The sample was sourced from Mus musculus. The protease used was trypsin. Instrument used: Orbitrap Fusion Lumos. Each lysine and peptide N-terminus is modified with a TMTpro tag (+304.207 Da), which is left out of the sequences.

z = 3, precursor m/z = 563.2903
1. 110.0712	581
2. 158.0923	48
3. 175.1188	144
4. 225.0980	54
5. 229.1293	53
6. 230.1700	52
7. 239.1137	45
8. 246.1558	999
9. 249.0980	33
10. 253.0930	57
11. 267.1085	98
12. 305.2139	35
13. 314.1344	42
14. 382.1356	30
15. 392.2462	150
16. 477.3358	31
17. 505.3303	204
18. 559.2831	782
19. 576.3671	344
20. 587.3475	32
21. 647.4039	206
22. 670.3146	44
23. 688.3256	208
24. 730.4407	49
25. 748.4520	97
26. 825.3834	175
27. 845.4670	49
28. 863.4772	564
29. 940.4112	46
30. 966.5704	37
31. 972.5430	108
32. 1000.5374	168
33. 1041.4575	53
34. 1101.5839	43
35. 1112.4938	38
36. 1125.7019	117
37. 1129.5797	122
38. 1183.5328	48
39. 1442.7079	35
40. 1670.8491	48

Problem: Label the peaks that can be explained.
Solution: y1 (175.1188); y2 (246.1558); y5 (559.2831); y6 (688.3256); y7 (825.3834); y8 (940.4112); y9 (1041.4575); y10 (1112.4938); y11 (1183.5328); b1 (392.2462); b2 (505.3303); b3 (576.3671); b4 (647.4039); b5 (748.4520); b6 (863.4772); b7 (1000.5374); b8 (1129.5797); b11 (1442.7079); y1-17 (158.0923); y2-17 (229.1293); y6-18 (670.3146); b5-18 (730.4407); b6-18 (845.4670); a2 (477.3358); a7 (972.5430); a8 (1101.5839); int DH-28 (225.0980); int HE-28 (239.1137); int HE-18 (249.0980); int DH (253.0930); int HE (267.1085); int PTD (314.1344); int DHE (382.1356); immonium H (110.0712); whole tag (305.2139)

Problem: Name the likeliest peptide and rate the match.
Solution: SIAATDHEPTDAR (confidence 99%)

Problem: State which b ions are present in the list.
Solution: b1, b2, b3, b4, b5, b6, b7, b8 and b11.

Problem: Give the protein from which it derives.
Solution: Glutamyl aminopeptidase (Enpep, P16406), residues 208 to 220.

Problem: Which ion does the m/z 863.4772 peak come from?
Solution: The peak at m/z 863.4772 is b6: the first 6 residues (SIAATD), charge 1+.